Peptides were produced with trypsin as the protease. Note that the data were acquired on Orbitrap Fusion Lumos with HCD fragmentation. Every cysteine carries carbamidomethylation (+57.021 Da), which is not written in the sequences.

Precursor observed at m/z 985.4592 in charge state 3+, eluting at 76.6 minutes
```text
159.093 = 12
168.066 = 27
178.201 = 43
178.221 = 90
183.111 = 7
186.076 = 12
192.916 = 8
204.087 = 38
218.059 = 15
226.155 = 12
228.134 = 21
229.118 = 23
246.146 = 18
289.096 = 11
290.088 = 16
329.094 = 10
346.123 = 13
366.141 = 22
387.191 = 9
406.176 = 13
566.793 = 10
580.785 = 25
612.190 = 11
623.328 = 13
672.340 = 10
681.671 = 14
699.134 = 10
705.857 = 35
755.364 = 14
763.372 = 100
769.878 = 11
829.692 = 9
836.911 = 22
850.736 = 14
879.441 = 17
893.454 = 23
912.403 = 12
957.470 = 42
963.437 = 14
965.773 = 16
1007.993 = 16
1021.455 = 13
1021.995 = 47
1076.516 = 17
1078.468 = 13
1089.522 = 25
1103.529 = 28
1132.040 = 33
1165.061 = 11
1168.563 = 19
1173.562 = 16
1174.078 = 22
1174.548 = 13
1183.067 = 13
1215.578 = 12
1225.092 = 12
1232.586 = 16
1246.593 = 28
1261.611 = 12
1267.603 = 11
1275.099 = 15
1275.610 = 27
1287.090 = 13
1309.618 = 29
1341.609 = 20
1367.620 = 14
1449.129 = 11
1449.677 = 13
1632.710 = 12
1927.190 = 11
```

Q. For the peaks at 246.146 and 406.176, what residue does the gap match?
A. The residue mass of cysteine (C) with carbamidomethylation is 160.031, which matches the gap of 160.030.

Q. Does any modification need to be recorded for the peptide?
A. No, nothing to report.

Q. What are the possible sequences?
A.
1) STRQRAACTQLHDFLQEYGTQGCQV (0.99)

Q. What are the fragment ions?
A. 246.146 y2, 406.176 y3, 912.403 y8, 580.785 b10++, 705.857 b12++, 763.372 b13++, 836.911 b14++, 893.454 b15++, 957.470 b16++, 1021.995 b17++, 1103.529 b18++, 1132.040 b19++, 1246.593 b21++, 1275.099 b22++, 228.134 y2-H2O, 229.118 y2-NH3, 1173.562 b20-H2O++, 1275.610 b22++ iso1